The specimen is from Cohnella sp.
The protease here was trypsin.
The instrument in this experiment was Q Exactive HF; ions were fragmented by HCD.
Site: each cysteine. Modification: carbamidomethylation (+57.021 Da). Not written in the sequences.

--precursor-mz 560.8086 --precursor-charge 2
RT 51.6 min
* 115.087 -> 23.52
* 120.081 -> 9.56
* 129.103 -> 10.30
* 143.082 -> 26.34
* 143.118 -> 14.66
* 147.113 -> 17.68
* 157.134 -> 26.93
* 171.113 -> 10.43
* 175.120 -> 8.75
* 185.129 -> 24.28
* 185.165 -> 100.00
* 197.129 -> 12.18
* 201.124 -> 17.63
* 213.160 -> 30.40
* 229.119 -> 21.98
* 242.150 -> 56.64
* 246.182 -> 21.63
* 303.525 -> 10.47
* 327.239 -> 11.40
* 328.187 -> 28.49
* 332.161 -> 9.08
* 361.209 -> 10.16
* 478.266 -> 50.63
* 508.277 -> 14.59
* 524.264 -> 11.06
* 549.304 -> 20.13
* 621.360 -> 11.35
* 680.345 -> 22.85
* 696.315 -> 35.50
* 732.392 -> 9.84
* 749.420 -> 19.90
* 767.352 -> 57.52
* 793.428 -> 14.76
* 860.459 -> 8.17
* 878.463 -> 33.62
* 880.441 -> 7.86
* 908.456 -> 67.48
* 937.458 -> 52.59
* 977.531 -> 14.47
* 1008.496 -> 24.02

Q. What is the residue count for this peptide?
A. Residue count: 10.

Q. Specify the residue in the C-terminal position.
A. The residue is lysine (K).

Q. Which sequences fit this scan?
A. VIDLMAPYAK
P(correct): 99%
Not ruled out: none

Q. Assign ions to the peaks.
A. 129.10 y1-H2O, 147.11 y1, 185.17 a2, 201.12 y2-NH3, 213.16 b2, 328.19 b3, 332.16 y6-NH3^2, 478.27 y4, 549.30 y5, 680.35 y6, 793.43 y7, 908.46 y8